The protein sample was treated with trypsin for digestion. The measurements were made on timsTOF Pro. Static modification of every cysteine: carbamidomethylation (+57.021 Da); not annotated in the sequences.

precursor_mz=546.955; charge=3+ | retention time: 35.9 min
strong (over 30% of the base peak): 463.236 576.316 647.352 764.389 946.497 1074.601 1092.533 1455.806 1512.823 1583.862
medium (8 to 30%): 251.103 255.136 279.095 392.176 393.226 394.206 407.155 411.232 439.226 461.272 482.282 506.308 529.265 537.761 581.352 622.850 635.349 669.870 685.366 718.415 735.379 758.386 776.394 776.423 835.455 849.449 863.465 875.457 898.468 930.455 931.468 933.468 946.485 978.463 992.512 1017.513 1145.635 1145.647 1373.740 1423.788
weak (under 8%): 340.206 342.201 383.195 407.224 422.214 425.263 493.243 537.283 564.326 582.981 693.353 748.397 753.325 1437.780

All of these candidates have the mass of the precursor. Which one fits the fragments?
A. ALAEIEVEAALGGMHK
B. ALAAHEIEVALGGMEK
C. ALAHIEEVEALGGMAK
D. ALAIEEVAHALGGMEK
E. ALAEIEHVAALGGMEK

C

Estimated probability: 0.99
Fragment matches: 764.39 = b7+, 463.24 = y5+, 647.35 = y7+, 576.32 = y6+, 635.35 = b6+, 776.39 = y8+, 863.47 = b8+, 758.39 = y8-H2O+, 506.31 = b5+, 992.51 = b9+, 393.23 = b4+, 875.46 = y9+
Looks chimeric with: VLIDYAGPNVAKPMHVGHLR, 4+, precursor 547.55. Ions: 425.26 = y3+, 482.28 = y4+, 581.35 = y5+, 849.45 = y7+, 946.50 = y8+, 1074.60 = y9+, 1145.64 = y10+, 1455.81 = y13+, 1512.82 = y14+, 1583.86 = y15+